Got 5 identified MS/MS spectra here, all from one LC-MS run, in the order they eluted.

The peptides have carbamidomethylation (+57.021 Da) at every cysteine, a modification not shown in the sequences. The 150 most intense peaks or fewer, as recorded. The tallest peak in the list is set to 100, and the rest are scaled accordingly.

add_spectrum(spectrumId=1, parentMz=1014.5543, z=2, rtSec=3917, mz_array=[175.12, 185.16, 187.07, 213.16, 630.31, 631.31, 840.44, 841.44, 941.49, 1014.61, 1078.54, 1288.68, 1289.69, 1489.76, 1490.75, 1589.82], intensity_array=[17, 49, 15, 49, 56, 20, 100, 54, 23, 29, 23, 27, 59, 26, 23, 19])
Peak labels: 175.12 (y1 +R), 630.31 (y5), 840.44 (y7 +PL), 941.49 (y8 +T), 1078.54 (y9 +H), 1288.68 (y11 +PI), 1489.76 (y13 +NS), 213.16 (b2 +LV), 185.16 (a2), 631.31 (y5 13C), 841.44 (y7 13C)
Candidates:
- LVLNVNSPIHTPLPCTPR: highly likely
Intensity explained: 75% | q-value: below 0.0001

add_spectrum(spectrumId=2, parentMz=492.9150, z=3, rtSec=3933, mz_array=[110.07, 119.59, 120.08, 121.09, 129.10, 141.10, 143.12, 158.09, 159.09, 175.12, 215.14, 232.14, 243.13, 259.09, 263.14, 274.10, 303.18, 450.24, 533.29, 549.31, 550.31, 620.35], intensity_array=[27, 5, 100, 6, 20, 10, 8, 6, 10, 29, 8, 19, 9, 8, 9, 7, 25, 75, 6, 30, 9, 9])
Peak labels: 175.12 (y1 +R), 232.14 (y2 +G), 303.18 (y3 +A), 450.24 (y4 +F), 549.31 (y5 +V), 620.35 (y6 +A), 243.13 (b2 +IE), 158.09 (y1-NH3), 215.14 (a2), 259.09 (int(EE)), 120.08 (imm F), 121.09 (imm F 13C)
Candidates:
- IEEELGDAAVFAGR: almost certain
Intensity explained: 74% | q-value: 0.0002

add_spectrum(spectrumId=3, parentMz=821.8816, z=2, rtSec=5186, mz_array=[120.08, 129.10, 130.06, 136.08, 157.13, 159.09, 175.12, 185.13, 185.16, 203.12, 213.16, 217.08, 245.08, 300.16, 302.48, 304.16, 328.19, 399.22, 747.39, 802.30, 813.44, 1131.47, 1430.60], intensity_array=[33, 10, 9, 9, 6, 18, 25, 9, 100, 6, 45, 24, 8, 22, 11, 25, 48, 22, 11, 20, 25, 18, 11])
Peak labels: 802.30 (y6), 1131.47 (y9 +DTL), 1430.60 (y12 +DAI), 213.16 (b2 +VL), 328.19 (b3 +D), 399.22 (b4 +A), 217.08 (y2-H2O), 185.16 (a2), 157.13 (int(AI-CO)), 185.13 (int(AI)), 245.08 (int(ED)), 300.16 (int(LDA)), 159.09 (imm W)
Candidates:
- VLDAIDTLHWEDES: highly likely
Intensity explained: 68% | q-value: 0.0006

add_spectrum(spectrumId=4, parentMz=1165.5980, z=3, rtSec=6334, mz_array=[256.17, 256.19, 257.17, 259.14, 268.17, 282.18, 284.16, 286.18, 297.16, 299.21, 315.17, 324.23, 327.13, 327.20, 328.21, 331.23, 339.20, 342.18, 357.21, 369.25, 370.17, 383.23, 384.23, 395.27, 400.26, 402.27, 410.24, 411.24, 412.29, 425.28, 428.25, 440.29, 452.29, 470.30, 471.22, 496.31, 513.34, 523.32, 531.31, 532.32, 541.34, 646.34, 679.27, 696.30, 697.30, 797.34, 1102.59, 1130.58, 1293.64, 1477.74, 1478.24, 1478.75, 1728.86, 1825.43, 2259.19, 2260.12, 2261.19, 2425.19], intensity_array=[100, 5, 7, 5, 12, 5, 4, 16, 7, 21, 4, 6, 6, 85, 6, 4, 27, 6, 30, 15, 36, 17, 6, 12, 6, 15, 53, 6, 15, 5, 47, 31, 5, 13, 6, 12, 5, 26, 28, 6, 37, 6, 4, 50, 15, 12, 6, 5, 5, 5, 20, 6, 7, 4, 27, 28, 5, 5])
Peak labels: 331.23 (y3 +IAK), 402.27 (y4 +A), 531.31 (y5 +E), 646.34 (y6 +D), 1102.59 (y11), 2259.19 (y21), 1477.74 (y28++), 256.17 (b3 +ALA), 327.20 (b4 +A), 440.29 (b5 +L), 541.34 (b6 +T), 315.17 (y6-NH3++), 523.32 (b6-H2O), 2261.19 (b22-NH3), 1130.58 (b22-H2O++), 299.21 (a4), 412.29 (a5), 513.34 (a6), 268.17 (int(ALT-H2O)), 286.18 (int(ALT)), 327.13 (int(PND)), 357.21 (int(AALT)), 369.25 (int(LAAL)), 370.17 (int(PSGQ)), 383.23 (int(ALTP)), 257.17 (b3 13C), 328.21 (b4 13C), 532.32 (y5 13C)
Candidates:
- ALAALTPSGQPNDPFAELSQLRDANSALDEAIAK: highly likely
Intensity explained: 60% | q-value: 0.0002

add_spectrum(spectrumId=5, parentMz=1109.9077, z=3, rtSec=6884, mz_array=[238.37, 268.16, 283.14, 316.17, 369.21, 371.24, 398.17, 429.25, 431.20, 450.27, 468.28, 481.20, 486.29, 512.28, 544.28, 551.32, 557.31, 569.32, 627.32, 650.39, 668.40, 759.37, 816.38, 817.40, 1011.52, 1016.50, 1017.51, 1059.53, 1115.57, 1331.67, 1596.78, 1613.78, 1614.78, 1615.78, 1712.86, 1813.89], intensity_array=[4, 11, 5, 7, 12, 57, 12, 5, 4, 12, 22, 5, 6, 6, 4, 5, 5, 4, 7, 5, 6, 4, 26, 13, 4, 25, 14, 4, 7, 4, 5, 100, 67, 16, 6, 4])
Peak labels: 371.24 (y3 +PVR), 557.31 (y5 +AD), 759.37 (y7 +SD), 816.38 (y8 +G), 1016.50 (y10 +SL), 1115.57 (y11 +V), 1331.67 (y13 +DT), 1613.78 (y16 +PAN), 1712.86 (y17 +V), 1813.89 (y18 +T), 486.29 (b5), 1596.78 (y16-NH3), 268.16 (b3-H2O), 369.21 (b4-H2O), 468.28 (b5-H2O), 569.32 (b6-H2O), 668.40 (b7-H2O), 283.14 (int(PAN)), 316.17 (int(PFA)), 398.17 (int(PAND)), 429.25 (int(PFAI)), 431.20 (int(DPFA)), 1017.51 (y10 13C), 1614.78 (y16 13C), 1615.78 (y16 13C2)
Candidates:
- ATLTVTVEGVDPFAITVPANDTVSLGSDADPVR: highly likely
Intensity explained: 86% | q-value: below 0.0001

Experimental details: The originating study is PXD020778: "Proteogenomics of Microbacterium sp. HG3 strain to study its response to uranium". The sample analysed here came from Microbacterium sp. Recorded for this sample: strain: HG3. Digested with trypsin. MS instrument: Q Exactive HF.